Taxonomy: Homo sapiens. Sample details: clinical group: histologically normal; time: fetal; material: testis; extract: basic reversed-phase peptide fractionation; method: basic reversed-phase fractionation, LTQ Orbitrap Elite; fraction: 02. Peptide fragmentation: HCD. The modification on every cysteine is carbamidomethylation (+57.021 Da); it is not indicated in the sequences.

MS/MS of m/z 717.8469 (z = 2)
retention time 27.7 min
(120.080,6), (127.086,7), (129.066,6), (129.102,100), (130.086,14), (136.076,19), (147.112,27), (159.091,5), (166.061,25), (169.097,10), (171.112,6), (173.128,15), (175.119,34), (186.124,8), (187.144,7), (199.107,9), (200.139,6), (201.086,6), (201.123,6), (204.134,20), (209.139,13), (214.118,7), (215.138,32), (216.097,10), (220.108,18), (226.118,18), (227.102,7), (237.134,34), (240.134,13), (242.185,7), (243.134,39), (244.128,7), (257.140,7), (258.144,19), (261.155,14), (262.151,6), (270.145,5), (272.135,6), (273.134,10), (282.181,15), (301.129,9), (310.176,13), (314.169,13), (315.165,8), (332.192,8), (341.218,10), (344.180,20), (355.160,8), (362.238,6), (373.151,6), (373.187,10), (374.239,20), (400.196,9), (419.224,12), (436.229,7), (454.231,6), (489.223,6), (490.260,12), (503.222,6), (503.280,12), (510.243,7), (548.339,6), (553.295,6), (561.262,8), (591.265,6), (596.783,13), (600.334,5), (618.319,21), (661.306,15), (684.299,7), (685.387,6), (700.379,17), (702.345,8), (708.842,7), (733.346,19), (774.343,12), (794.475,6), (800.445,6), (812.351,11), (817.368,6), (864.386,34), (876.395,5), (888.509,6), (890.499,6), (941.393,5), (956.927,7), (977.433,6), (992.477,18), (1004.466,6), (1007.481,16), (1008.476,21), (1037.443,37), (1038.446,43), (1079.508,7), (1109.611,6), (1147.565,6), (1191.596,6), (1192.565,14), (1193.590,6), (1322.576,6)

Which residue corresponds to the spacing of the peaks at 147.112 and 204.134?
A gap of 57.022 fits glycine (G), residue mass 57.021.

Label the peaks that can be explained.
y1 +K: 147.11
y2 +G: 204.13
y3 +Q: 332.19
y4 +S: 419.22
y5 +A: 490.26
y7 +GA: 618.32
y8 +D: 733.35
y9 +M: 864.39
y10 +K: 992.48
y11(2+) +E: 561.26
y12 +A: 1192.57
y12(2+): 596.78
y13(2+) +E: 661.31
b2 +LE: 243.13
b3 +A: 314.17
b6 +EKM: 702.35
b7 +D: 817.37
y1-H2O: 129.10
y1-NH3: 130.09
y2-H2O: 186.12
y3-NH3: 315.17
b5-H2O: 553.30
a2: 215.14
parent-H2O(2+): 708.84

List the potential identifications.
LEAEKMDGAASQGK (99%)